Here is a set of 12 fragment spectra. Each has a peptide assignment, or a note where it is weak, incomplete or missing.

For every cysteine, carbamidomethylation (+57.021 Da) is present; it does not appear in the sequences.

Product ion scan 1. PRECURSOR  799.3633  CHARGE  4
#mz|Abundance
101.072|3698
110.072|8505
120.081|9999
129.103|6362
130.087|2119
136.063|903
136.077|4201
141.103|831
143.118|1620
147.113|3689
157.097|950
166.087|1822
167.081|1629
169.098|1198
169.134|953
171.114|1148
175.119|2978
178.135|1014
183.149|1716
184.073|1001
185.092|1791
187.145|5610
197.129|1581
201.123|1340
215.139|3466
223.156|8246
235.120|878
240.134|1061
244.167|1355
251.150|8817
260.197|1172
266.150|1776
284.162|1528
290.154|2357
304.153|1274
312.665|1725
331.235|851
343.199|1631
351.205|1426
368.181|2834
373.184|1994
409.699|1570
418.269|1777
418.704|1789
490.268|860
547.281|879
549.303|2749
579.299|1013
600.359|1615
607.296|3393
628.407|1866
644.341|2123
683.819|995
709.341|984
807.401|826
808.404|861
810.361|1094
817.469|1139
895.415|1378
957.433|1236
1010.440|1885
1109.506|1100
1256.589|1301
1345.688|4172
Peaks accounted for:
imm. Q	101.072
imm. H	110.072
imm. F	120.081
y1-H2O	129.103
y1-NH3	130.087
imm. Y	136.077
y1	147.113
y4-NH3++	201.123
y2	260.197
b5++	304.153
y3	331.235
b6++	368.181
b3	373.184
b7-H2O++	409.699
y4	418.269
b7++	418.704
a5	579.299
b5	607.296
y6	628.407
Candidate sequences:
- SREPHQTYGSLSTFHGTGAFGT(ph)S(ph)PISALK - 0.15
- SREPHQTYGSLS(ph)TFHGTGAFGTS(ph)PISALK - 0.10
- SREPHQTYGS(ph)LSTFHGTGAFGTS(ph)PISALK - 0.05
- SREPHQTYGSLSTFHGT(ph)GAFGTS(ph)PISALK - 0.05

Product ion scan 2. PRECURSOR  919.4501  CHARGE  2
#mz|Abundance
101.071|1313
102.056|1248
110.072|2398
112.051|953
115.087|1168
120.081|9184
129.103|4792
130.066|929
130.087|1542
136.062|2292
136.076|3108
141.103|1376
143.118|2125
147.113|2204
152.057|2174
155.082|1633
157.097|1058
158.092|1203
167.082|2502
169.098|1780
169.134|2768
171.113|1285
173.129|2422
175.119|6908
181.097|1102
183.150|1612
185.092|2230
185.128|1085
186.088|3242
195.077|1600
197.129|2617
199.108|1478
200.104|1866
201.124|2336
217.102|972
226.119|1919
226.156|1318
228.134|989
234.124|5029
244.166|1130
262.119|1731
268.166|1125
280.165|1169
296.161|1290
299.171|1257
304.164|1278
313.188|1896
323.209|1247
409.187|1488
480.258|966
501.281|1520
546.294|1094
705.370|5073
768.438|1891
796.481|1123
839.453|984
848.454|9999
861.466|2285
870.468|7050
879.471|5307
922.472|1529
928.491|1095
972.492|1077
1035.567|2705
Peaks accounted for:
imm. Q	101.071
imm. E	102.056
imm. F	120.081
a2	158.092
y1	175.119
b2	186.088
b3	299.171
y4	480.258
y6	705.370
b7	768.438
parent-H3PO4++	870.468
y9-H3PO4	972.492
b10-H3PO4	1035.567
Candidate sequences:
- ANIEALRPTS(ph)PQSFAR - 0.80
- ANIEALRPT(ph)SPQSFAR - 0.05

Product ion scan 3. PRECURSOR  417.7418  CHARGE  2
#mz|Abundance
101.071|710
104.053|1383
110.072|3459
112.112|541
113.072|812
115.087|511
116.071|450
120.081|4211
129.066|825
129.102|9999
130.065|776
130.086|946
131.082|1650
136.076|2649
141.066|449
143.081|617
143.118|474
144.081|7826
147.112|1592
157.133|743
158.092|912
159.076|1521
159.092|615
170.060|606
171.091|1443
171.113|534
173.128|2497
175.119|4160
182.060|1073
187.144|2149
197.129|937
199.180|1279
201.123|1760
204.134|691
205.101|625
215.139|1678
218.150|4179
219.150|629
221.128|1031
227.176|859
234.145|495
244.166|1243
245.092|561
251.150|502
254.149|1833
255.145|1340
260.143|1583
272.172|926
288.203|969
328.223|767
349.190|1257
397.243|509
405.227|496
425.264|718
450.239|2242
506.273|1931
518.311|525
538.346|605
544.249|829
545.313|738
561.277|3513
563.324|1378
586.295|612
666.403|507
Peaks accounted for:
imm. M	104.053
a2	131.082
b2-H2O	141.066
b2	159.076
y2-NH3	201.123
y2	218.150
a3	244.166
b3-H2O	254.149
int(LLT)	328.223
y3	349.190
y4	450.239
y5-H2O	545.313
y5	563.324
Candidate sequences:
- ASLLTMKA - 0.99

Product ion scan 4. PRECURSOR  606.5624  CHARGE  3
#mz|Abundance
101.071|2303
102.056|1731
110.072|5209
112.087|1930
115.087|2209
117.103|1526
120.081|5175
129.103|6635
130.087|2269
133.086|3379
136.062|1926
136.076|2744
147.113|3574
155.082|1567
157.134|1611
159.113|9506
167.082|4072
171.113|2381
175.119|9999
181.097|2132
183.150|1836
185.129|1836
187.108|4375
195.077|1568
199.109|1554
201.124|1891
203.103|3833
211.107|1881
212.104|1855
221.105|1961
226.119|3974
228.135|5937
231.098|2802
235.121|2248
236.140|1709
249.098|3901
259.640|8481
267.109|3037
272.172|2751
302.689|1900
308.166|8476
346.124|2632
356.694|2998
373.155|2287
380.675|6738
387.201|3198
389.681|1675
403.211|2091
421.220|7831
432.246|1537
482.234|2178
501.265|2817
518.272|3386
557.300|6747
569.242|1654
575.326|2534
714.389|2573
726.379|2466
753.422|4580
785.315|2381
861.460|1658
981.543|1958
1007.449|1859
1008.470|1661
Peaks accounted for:
a1	102.056
imm. H	110.072
imm. F	120.081
y1-H2O	129.103
y1-NH3	130.087
y1	147.113
b2-H2O	249.098
b2	267.109
y4	569.242
y6	785.315
Candidate sequences:
- EHFEPS(ph)PESEDCFK - 0.90

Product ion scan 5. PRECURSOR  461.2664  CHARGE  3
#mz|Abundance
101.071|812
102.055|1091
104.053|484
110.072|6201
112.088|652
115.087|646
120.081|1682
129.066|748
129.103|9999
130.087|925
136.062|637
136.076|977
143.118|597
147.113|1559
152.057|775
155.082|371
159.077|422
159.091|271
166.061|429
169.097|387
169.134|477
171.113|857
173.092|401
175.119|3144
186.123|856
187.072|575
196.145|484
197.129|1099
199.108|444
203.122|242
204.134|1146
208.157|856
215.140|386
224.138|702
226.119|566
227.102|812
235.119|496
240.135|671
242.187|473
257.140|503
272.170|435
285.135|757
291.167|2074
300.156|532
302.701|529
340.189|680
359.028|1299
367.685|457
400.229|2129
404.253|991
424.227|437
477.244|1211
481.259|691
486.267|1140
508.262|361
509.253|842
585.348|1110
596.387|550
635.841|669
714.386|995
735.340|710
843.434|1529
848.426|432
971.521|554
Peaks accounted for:
a1	101.071
imm. E	102.055
imm. H	110.072
imm. F	120.081
y1-H2O	129.103
y1-NH3	130.087
y1	147.113
y2-H2O	186.123
y2	204.134
b2-H2O	224.138
y3	291.167
int(PEL)	340.189
b6-H2O++	367.685
y4	404.253
b7-H2O++	424.227
int(HPEL)	477.244
b8-NH3++	481.259
b4-H2O	508.262
b4-NH3	509.253
b6-NH3	735.340
b7-NH3	848.426
Candidate sequences:
- QLFHPELLISGK - 0.90

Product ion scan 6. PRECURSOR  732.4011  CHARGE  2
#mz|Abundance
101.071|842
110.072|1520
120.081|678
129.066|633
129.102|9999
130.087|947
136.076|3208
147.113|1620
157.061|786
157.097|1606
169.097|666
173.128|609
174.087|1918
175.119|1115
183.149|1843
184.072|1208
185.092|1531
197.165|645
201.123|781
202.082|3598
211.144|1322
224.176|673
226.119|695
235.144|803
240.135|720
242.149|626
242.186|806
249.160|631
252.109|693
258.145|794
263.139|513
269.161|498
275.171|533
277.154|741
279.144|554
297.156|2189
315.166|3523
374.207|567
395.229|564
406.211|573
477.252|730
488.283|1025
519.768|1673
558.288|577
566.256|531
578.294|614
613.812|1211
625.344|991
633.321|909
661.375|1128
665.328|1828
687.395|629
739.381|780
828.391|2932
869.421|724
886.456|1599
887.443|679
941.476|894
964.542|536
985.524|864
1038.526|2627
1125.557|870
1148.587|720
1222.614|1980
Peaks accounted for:
imm. Q	101.071
y1-H2O	129.102
y1-NH3	130.087
imm. Y	136.076
y1	147.113
b2-H2O	224.176
b2	242.186
y2-NH3	258.145
y2	275.171
int(PLY)	374.207
int(LPSP)	395.229
y3	406.211
y4	477.252
y9++	519.768
int(PSPLY)	558.288
y5	578.294
int(PLYSTA)	633.321
y6	665.328
y7	828.391
y8	941.476
y9	1038.526
y10	1125.557
y11	1222.614
Candidate sequences:
- KLPSPLYSTAMQK - 0.99

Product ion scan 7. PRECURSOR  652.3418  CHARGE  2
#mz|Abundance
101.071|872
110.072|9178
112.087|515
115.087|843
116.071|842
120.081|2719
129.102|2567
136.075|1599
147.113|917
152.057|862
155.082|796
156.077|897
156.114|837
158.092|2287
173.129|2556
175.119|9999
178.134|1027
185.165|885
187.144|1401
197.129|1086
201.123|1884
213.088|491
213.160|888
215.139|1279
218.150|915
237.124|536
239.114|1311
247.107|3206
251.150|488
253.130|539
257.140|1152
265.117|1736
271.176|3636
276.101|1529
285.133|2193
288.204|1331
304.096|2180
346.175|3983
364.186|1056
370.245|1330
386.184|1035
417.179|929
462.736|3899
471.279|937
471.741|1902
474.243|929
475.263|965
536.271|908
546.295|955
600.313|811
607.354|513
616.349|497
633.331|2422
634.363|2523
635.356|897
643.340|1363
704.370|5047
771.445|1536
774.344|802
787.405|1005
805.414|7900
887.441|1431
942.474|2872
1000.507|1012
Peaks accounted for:
imm. H	110.072
imm. R-NH3	112.087
imm. F	120.081
y1-NH3	158.092
y1	175.119
a2	187.144
b2-H2O	197.129
b2	215.139
int(HT)	239.114
int(FH-CO)	257.140
int(FH)	285.133
int(TFH)	386.184
y10-H2O++	462.736
y10++	471.741
y5	475.263
y11-H2O++	536.271
y6	546.295
b5	600.313
y7	633.331
parent-H2O++	643.340
y8	704.370
y9-H2O	787.405
y9	805.414
y10	942.474
Candidate sequences:
- ITFHTASAAGATR - 0.99

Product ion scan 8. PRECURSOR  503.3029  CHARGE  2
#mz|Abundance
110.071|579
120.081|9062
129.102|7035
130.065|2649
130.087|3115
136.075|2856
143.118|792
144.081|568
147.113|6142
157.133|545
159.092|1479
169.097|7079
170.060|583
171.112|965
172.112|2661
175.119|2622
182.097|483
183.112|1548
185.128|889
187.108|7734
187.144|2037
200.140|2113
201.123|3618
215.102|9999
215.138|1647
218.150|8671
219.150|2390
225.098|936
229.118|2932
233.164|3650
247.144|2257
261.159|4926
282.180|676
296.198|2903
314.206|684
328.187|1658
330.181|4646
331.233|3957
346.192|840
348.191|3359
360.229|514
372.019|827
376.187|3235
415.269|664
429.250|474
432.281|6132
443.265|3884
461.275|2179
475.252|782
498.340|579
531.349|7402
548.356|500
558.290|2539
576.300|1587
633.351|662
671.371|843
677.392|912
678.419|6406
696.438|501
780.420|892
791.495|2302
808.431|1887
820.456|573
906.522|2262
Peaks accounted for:
imm. F	120.081
y1-H2O	129.102
y1-NH3	130.087
y1	147.113
int(IA-CO)	157.133
int(IA)	185.128
a2	187.108
int(TI-CO)	187.144
y2-H2O	200.140
y2-NH3	201.123
b2	215.102
int(TI)	215.138
y2	218.150
int(FV-CO)	219.150
int(DL)	229.118
int(LF-CO)	233.164
int(FV)	247.144
int(LF)	261.159
y3-NH3	314.206
b3	328.187
int(FVT-H2O)	330.181
y3	331.233
int(FVT)	348.191
int(LFV)	360.229
int(DLF)	376.187
y4	432.281
int(LFVT)	461.275
b4	475.252
y5	531.349
y6	678.419
y7	791.495
y8	906.522
Candidate sequences:
- VDLFVTIAK - 0.99

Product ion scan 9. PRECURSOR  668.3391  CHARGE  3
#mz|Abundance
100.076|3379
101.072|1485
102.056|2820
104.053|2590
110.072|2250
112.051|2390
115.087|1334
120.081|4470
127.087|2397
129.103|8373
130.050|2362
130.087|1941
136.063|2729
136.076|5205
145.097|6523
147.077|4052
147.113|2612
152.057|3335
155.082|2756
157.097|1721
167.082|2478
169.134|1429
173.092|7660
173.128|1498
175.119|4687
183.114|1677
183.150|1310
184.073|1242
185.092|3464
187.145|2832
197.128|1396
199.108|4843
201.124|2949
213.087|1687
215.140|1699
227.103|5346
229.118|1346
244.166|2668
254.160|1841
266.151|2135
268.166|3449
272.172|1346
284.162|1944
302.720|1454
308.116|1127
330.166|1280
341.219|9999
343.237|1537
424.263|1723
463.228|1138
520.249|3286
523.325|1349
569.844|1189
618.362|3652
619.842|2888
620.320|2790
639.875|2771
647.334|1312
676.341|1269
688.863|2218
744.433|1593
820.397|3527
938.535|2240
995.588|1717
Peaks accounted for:
imm. E	102.056
y1-H2O	129.103
y1-NH3	130.087
a2	145.097
y1	147.113
b2-H2O	155.082
b2	173.092
y2	244.166
int(PSV-H2O)	266.151
b3-H2O	268.166
int(PSV)	284.162
int(TLD)	330.166
y3	341.219
y5-H3PO4	523.325
y13-H3PO4++	639.875
y13++	688.863
y10-H3PO4	995.588
Candidate sequences:
- ATLDPEPSVSSVAKVT(ph)PPK - 0.80

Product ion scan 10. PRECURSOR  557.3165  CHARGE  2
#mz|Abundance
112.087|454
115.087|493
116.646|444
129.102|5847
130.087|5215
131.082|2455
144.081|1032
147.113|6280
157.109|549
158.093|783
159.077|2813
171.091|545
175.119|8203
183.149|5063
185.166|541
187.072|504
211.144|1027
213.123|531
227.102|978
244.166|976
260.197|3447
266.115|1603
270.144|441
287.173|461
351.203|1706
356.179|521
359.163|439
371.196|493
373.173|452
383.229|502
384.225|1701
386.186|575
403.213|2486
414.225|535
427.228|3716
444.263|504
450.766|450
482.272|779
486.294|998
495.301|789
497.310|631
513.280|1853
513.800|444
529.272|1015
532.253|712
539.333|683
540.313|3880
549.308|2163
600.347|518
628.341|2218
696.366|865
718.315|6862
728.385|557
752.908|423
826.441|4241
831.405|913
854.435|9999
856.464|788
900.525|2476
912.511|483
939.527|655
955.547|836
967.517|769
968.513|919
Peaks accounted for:
imm. R-NH3	112.087
y1-H2O	129.102
y1-NH3	130.087
a2	131.082
y1	147.113
b2	159.077
y2	260.197
b4	373.173
int(RVPE)	482.272
y4	486.294
y9++	513.800
b5	529.272
a6	600.347
b6	628.341
a8	826.441
b8	854.435
a9	939.527
y8	955.547
b9	967.517
b9 isotope	968.513
Candidate sequences:
- SAVDRVPEIK - 0.99

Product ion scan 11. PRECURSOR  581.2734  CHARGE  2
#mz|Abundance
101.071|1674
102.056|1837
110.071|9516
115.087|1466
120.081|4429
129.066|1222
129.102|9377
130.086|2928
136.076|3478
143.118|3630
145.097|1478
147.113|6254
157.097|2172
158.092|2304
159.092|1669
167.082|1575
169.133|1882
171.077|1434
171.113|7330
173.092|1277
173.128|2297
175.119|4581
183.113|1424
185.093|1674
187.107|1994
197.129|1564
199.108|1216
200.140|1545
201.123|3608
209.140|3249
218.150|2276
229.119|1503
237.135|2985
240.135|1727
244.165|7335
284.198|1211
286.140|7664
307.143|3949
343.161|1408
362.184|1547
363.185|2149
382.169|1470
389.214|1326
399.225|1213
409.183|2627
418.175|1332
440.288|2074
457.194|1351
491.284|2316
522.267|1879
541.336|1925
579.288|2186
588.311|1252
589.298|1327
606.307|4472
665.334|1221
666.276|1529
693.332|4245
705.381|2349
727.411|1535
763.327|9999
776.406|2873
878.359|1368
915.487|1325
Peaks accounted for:
imm. E	102.056
y1-H2O	129.102
y1-NH3	130.086
a2	143.118
y1	147.113
b2	171.113
b3	284.198
int(GLD)	286.140
y2	307.143
y6++	382.169
b4	399.225
y3-H2O	418.175
int(PTEE)	457.194
y5	666.276
y6	763.327
y7	878.359
Candidate sequences:
- LGLDPTEECK - 0.99

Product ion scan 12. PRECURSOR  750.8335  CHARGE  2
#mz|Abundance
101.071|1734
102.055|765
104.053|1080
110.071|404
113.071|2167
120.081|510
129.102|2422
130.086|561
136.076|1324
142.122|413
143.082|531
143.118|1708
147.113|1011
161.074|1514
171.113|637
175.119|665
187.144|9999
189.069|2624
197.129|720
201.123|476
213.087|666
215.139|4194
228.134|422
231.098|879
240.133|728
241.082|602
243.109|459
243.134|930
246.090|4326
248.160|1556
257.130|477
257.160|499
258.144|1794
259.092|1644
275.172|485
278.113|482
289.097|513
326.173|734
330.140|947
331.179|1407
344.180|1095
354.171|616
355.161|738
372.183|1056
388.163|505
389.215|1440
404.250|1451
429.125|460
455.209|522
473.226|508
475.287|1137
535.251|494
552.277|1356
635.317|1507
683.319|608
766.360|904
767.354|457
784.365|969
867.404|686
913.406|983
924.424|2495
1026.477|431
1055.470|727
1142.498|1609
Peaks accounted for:
imm. M	104.053
y1-H2O	129.102
y1-NH3	130.086
y1	147.113
a2	161.074
b2	189.069
int(AGV)	228.134
int(GLS-H2O)	240.133
b3	246.090
y2	248.160
int(GLS)	258.144
int(CAG)	289.097
int(CAGV)	388.163
y4	404.250
y5	475.287
y6	635.317
y7	766.360
y8	867.404
y9	924.424
y10	1055.470
y11	1142.498
Candidate sequences:
- GMGLSMGTMCAGVTK - 0.99

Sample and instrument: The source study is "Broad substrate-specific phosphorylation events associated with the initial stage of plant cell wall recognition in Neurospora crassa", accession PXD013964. Origin (species): Neurospora crassa. The enzyme used for digestion was trypsin. MS instrument: Q Exactive.